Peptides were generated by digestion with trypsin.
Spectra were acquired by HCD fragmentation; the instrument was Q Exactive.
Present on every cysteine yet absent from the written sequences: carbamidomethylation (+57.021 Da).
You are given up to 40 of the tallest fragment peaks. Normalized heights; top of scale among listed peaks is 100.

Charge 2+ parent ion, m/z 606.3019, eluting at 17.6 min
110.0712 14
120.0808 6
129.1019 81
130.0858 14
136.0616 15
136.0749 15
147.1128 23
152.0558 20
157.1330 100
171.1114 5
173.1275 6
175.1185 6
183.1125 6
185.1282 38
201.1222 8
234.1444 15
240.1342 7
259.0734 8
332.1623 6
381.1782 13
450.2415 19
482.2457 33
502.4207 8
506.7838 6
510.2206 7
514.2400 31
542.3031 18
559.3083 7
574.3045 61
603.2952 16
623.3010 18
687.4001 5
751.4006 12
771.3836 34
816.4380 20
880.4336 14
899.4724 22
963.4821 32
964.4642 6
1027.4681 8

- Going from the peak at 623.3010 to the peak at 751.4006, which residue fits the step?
  Measured gap 128.0996 versus residue mass 128.0950: a match to lysine (K).

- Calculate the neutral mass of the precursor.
  1210.589 Da, i.e. (m/z − 1.00728) × 2.

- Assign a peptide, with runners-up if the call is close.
  AIM[Oxidation]EKLEM[Oxidation]SK (99%)

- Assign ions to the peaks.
  147.1128: y1+; 234.1444: y2+; 381.1782: y3+; 510.2206: y4+; 623.3010: y5+; 751.4006: y6+; 880.4336: y7+; 1027.4681: y8+; 514.2400: y8++; 185.1282: b2+; 332.1623: b3+; 129.1019: y1-H2O+; 130.0858: y1-NH3+; 559.3083: y5-CH4SO+; 687.4001: y6-CH4SO+; 816.4380: y7-CH4SO+; 963.4821: y8-CH4SO+; 482.2457: y8-CH4SO++; 157.1330: a2+; 574.3045: parent-CH4SO++

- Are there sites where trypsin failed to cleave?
  Yes: after K5 (1 in all).